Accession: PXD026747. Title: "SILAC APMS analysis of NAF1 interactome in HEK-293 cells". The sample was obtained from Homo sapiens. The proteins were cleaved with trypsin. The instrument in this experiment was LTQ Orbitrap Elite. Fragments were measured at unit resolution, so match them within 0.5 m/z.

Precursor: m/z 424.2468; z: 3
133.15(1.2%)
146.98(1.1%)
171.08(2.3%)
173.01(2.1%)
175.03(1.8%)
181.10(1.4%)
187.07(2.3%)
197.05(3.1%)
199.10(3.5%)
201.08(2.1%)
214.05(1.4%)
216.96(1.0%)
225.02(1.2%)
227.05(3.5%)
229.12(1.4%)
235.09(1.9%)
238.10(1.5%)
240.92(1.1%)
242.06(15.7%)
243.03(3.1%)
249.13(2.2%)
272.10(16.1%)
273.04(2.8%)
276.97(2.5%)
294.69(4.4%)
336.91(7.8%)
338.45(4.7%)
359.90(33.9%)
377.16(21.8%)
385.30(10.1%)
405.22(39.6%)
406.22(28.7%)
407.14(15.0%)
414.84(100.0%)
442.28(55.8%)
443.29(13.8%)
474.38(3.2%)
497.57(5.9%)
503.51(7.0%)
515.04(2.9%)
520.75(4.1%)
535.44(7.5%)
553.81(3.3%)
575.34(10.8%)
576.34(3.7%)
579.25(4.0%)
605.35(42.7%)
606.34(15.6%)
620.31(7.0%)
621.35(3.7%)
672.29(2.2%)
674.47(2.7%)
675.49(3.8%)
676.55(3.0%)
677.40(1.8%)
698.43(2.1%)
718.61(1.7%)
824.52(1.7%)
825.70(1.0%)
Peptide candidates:
- AENQR[+6.0201]LTASLR[+6.0201] | very low, 35%
Precursor neutral mass: 1269.719 Da
Interpreted peaks: 201.08 b2 | 359.90 b6^2 | 414.84 y7^2 | 605.35 b5 | 606.34 b5 isotope